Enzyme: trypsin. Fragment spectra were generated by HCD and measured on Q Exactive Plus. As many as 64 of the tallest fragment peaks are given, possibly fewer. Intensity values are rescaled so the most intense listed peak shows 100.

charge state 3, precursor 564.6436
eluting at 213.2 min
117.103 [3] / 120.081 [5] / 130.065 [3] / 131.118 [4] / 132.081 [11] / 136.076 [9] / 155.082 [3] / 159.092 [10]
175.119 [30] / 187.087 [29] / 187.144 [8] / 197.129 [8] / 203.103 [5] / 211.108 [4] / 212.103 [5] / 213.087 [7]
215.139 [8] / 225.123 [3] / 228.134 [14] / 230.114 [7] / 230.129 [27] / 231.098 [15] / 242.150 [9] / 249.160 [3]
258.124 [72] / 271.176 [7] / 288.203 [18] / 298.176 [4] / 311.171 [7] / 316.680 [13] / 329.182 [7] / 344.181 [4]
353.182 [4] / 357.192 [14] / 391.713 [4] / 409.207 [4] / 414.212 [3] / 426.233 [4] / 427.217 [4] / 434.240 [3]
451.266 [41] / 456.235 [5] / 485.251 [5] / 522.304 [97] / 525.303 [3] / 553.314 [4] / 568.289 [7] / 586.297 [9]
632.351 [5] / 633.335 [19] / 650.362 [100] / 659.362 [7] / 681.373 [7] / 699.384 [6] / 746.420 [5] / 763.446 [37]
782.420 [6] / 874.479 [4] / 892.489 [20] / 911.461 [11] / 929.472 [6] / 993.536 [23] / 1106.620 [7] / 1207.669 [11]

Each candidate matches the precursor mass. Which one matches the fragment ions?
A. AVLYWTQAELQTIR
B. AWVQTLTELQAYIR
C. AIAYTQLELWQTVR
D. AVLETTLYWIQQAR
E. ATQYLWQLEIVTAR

(B)
b and y ions matched to peaks: 3 for A, 16 for B, 1 for C, 1 for D and 1 for E.

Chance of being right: 99%
Interpreted peaks: 136.076: imm Y | 159.092: imm W | 175.119: y1 | 187.144: int TL-28 | 197.129: int TL-18 | 203.103: int TE-28 | 212.103: int QT-18 | 213.087: int TE-18 | 215.139: int TL | 228.134: int VQ | 230.114: int QT | 230.129: a2 | 231.098: int TE | 242.150: int LQ | 258.124: b2 | 271.176: y2-17 | 288.203: y2 | 311.171: int VQT-18 | 329.182: int VQT | 344.181: int LTE | 357.192: b3 | 414.212: int WVQ | 434.240: y3-17 | 451.266: y3 | 485.251: b4 | 522.304: y4 | 568.289: b5-18 | 586.297: b5 | 633.335: y5-17 | 650.362: y5 | 659.362: y11-18^2+ | 681.373: b6-18 | 699.384: b6 | 746.420: y6-17 | 763.446: y6 | 782.420: b7-18 | 874.479: y7-18 | 892.489: y7 | 911.461: b8-18 | 929.472: b8 | 993.536: y8 | 1106.620: y9 | 1207.669: y10